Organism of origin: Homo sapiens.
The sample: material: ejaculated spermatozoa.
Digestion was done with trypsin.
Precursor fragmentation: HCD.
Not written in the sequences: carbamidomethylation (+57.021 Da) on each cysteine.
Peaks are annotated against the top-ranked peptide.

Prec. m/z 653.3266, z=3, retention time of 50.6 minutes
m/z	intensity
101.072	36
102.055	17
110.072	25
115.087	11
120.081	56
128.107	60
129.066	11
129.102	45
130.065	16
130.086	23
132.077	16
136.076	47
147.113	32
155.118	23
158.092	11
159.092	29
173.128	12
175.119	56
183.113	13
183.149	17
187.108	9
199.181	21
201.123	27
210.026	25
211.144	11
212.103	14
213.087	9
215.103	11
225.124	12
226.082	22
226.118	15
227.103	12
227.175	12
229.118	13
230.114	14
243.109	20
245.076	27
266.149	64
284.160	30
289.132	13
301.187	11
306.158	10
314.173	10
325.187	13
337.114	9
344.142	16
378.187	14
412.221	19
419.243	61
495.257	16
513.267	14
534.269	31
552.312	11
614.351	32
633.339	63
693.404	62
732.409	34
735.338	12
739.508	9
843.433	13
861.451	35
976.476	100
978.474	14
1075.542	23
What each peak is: immonium Q = 101.072 | immonium E = 102.055 | a1 = 128.107 | y1-NH3 = 158.092 | y1 = 175.119 | int(VD-CO) = 187.108 | int(EV-CO) = 201.123 | int(QT-H2O) = 212.103 | int(VD) = 215.103 | int(EV) = 229.118 | int(QT) = 230.114 | int(QN) = 243.109 | int(DE) = 245.076 | b2-H2O = 266.149 | b2 = 284.160 | y2-NH3 = 289.132 | y2 = 306.158 | int(VVD) = 314.173 | b3 = 412.221 | y3 = 419.243 | b4-H2O = 495.257 | b4 = 513.267 | y4 = 534.269 | y5 = 633.339 | y6 = 732.409 | y7-H2O = 843.433 | y7 = 861.451 | y8 = 976.476 | y9 = 1075.542
What it could be:
* [+42.0106]-LQQTQNQVDEVVDIMR - confident
PTMs: acetylation on the N-terminus | Formula: C81H136N24O30S | Intensity explained: 54% | Species: Homo sapiens | Observed mass: 1956.958 Da